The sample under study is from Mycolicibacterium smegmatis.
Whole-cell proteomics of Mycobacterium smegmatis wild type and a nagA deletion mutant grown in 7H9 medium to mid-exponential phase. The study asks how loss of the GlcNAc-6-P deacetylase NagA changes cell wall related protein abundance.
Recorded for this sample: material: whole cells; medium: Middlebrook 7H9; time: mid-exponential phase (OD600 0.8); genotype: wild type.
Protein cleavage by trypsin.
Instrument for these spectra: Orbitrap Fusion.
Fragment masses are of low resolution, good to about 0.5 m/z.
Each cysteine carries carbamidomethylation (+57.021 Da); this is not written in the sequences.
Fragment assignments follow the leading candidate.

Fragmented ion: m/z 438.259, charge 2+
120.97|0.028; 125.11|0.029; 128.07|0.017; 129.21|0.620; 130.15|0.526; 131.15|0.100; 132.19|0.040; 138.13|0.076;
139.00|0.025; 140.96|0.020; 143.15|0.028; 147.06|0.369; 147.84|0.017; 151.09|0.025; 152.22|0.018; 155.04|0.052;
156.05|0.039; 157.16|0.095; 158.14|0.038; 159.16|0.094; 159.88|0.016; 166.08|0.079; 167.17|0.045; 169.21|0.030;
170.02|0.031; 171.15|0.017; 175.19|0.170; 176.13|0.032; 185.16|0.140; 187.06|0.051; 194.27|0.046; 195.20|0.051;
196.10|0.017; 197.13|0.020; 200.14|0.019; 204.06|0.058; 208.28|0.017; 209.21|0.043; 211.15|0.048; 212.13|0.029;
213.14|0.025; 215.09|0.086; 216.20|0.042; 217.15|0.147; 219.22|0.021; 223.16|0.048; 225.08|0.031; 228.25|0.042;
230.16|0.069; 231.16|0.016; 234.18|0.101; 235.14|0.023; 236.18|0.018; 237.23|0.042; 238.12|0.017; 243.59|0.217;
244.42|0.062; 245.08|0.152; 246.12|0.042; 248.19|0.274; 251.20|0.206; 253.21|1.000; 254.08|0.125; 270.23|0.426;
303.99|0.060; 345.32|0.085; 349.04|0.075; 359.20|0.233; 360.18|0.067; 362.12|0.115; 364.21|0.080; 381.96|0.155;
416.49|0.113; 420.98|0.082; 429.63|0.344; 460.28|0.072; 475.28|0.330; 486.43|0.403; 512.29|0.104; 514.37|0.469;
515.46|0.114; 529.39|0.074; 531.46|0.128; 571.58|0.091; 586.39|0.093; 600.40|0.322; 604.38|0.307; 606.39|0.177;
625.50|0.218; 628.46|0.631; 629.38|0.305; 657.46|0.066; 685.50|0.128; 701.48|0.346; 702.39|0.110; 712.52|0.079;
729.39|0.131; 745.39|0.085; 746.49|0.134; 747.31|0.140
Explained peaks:
147.06 y1
248.19 y2
362.12 y3
606.39 y5
381.96 y6(2+)
270.23 b2
514.37 b4
628.46 b5
729.39 b6
129.21 y1-H2O
230.16 y2-H2O
253.21 b2-NH3
712.52 b6-NH3
429.63 precursor-H2O(2+)
515.46 b4 iso1
629.38 b5 iso1
Ranking:
1. IRPFNTK (prob. 0.99)
Elemental formula: C40H66N12O10 | Calculated monoisotopic mass: 874.5025 Da | Intensity explained: 41%